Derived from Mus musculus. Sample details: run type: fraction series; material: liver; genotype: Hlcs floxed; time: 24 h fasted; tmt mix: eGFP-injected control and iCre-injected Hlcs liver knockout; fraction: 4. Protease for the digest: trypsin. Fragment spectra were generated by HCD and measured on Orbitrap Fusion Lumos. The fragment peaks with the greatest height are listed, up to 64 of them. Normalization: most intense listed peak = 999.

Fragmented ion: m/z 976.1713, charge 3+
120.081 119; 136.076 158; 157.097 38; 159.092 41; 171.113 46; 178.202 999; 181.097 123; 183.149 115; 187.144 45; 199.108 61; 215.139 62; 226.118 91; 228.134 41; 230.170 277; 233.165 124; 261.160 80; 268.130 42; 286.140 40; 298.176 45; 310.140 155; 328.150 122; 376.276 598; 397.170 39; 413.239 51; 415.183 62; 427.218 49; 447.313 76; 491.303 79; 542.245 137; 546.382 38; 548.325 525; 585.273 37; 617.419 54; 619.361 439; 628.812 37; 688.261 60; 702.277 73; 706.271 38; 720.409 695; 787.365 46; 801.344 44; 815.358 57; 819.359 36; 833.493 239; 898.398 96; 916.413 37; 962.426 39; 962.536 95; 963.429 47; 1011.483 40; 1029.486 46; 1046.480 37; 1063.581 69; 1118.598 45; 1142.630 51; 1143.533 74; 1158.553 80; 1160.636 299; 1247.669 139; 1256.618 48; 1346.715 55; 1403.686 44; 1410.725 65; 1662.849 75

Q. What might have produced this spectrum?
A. IFPISEDC[Carbamidomethyl]LTLNIYSPTEITAGDK[TMT6plex]
Match confidence: 99%
Alternative assignments: nothing close

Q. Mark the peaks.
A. 720.409: y5, 376.276: y1, 548.325: y3, 619.361: y4, 1160.636: y9, 230.170: intact tag, 833.493: y6, 136.076: imm Y, 310.140: int. PTE-H2O, 1247.669: y10, 542.245: int. PISED, 233.165: a2, 181.097: int. PT-H2O, 328.150: int. PTE, 120.081: imm F, 962.536: y7, 1158.553: b10-H2O, 261.160: b2, 491.303: y2, 702.277: int. PISEDC[Carbamidomethyl], 1063.581: y8, 1410.725: y11, 415.183: int. SPTE, 215.139: int. LT, 199.108: int. PT, 1142.630: y9-H2O, 427.218: int. PISE, 963.429: b8 13C, 171.113: int. PT-CO, 187.144: int. LT-CO, 298.176: int. PIS, 1403.686: b12, 268.130: int. SPT-H2O, 228.134: int. LN, 286.140: int. SPT, 962.426: b8

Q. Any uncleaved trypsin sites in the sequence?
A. Count: 0.

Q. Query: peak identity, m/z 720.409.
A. That's y5 at m/z 720.409, in other words the last 5 residues (TAGDK), charge 1+.

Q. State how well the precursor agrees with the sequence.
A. Calculated m/z: 976.1701; error: +1.2 ppm.

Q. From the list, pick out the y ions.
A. y1, y2, y3, y4, y5, y6, y7, y8, y9, y10 and y11.